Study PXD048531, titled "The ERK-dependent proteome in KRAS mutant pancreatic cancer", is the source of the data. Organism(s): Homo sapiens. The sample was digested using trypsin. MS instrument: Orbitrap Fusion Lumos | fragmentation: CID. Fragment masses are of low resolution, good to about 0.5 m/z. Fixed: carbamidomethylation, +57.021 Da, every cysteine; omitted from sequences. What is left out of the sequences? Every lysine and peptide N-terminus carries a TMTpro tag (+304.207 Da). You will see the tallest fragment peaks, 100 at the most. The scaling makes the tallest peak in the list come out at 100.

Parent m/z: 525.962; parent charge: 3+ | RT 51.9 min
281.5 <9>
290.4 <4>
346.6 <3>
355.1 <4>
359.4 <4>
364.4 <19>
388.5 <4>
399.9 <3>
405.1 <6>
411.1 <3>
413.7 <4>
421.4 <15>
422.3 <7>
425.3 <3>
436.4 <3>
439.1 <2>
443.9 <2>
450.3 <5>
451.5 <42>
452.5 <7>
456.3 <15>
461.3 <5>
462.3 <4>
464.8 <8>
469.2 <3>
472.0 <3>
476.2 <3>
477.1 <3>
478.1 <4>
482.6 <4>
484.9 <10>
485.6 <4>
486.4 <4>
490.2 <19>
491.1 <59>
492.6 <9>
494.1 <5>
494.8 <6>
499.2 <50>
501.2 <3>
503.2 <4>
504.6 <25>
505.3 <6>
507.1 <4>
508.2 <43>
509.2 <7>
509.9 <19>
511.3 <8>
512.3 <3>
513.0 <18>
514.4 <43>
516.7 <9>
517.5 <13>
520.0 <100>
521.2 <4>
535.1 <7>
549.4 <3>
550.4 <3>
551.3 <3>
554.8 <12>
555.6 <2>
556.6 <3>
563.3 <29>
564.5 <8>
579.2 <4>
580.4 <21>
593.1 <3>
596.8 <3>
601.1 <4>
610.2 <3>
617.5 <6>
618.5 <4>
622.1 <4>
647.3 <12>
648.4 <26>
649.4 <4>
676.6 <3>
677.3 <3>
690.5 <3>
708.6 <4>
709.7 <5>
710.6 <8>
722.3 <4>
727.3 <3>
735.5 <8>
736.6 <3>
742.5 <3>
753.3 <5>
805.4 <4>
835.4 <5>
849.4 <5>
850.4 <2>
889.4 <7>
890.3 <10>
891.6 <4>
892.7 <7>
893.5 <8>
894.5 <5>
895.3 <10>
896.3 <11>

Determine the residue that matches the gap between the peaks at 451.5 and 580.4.
The spacing of 128.9 matches glutamate (E), whose residue mass is 129.0.

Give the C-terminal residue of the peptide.
Lysine, i.e. K.

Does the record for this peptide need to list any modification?
Affirmative: oxidation on M6.

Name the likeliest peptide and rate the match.
1) MVLSNM[Oxidation]EK - 98%

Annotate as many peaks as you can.
520.0 prec-H2O 3+, 499.2 b6 2+, 451.5 y1, 563.3 b7 2+ or y2-NH3, 648.4 b3, 580.4 y2, 364.4 y3 2+, 421.4 y4 2+, 517.5 b2-H2O, 735.5 b4, 452.5 y1 13C, 649.4 b3 13C, 736.6 b4 13C

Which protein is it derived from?
Inositol monophosphatase 1 (IMPA1, P29218), residues 174 to 181.